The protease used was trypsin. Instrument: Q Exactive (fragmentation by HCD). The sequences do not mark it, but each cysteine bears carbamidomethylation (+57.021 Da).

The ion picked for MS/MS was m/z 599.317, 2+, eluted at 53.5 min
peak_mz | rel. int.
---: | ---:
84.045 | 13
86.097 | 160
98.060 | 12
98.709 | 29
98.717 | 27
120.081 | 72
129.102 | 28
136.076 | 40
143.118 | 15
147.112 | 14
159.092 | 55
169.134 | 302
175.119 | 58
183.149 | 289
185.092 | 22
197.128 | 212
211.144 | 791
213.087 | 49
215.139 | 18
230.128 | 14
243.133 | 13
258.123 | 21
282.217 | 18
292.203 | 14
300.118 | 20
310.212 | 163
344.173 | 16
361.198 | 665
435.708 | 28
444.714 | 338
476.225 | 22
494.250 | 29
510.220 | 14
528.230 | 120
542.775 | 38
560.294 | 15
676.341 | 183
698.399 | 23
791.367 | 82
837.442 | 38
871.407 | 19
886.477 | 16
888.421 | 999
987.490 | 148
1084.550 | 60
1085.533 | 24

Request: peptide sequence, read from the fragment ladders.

Neutral mass 1196.619 Da (precursor m/z 599.317, 2+).

y ions: C-terminus first, starting mass water plus a proton (19.018):
y1 175.119: +156.101 = R
y2 361.198: +186.079 = W
y3 476.225: +115.027 = D
y5 676.341: +200.116 = a gap that may be L/I + S, or T + V (this step gives no order)
y6 791.367: +115.026 = D
y7 888.421: +97.054 = P
y8 987.490: +99.069 = V
y9 1084.550: +97.060 = P
Remaining mass between the last y ion and MH+: 113.08 = L/I

b series, N-terminal residue first, counted from a proton (1.007):
b2 211.144: +210.137 = a gap that may be L/I + P (this step gives no order)
b3 310.212: +99.068 = V
b ion 837.442: +527.230 = an unassigned stretch
The gap from the last b ion to the whole peptide (MH+, less water) is 342.17, which corresponds to a gap that may be R + W (this step gives no order)

Partial sequence: LPVPD[200.116 Da]DWR. Leu and Ile weigh the same, so both are written L.

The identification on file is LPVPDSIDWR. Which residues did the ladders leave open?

- SI: calculated 200.116, observed 200.116
Peptide mass: 1196.619 Da (calculated).

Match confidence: firm, 99%
Assigned peaks: imm(L/I) 86.10, imm(W) 159.09, internal-PV-CO 169.13, y1 175.12, a2 183.15, internal-PD-CO 185.09, internal-PV 197.13, b2 211.14, internal-PD 213.09, a3 282.22, b3-H2O 292.20, internal-PDS 300.12, b3 310.21, y2-NH3 344.17, y2 361.20, y7-H2O^2 435.71, y7^2 444.71, y3 476.23, y8^2 494.25, internal-PDSID 528.23, y9^2 542.78, y5 676.34, y6 791.37, b8 837.44, y7 888.42, y8 987.49, y9 1084.55